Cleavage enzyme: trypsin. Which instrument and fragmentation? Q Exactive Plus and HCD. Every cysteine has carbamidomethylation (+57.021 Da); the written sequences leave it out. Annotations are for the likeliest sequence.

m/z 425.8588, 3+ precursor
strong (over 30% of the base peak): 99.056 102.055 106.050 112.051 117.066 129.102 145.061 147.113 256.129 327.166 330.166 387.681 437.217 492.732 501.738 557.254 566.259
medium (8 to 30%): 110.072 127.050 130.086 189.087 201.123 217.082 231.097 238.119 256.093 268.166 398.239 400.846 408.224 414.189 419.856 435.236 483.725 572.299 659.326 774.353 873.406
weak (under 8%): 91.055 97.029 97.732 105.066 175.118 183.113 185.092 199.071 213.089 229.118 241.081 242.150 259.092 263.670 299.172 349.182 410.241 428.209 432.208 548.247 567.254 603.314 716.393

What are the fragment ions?
147.11 is y_1, 435.24 is y_3, 572.30 is y_4, 659.33 is y_5, 330.17 is y_5(2+), 774.35 is y_6, 387.68 is y_6(2+), 437.22 is y_7(2+), 501.74 is y_8(2+), 566.26 is y_9(2+), 145.06 is b_2, 129.10 is y_1-H2O, 130.09 is y_1-NH3, 428.21 is y_7-H2O(2+), 492.73 is y_8-H2O(2+), 557.25 is y_9-H2O(2+), 127.05 is b_2-H2O, 256.09 is b_3-H2O, 117.07 is a_2, 419.86 is p-H2O(3+), 189.09 is int SE-CO, 199.07 is int SE-H2O, 201.12 is int EV-CO, 217.08 is int SE, 229.12 is int EV, 231.10 is int EE-CO, 241.08 is int EE-H2O, 259.09 is int EE, 102.06 is E immonium, 110.07 is H immonium

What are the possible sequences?
GSEEVDSHCKK
Match confidence: 0.99

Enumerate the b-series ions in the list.
b2.

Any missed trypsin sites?
Cleavage did not occur after K10; the total is 1.

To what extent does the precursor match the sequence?
Calculated m/z 425.8593 implies an error of -1.2 ppm.

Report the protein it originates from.
Ribosomal biogenesis protein LAS1L (LAS1L, Q9Y4W2), residues 248 to 258.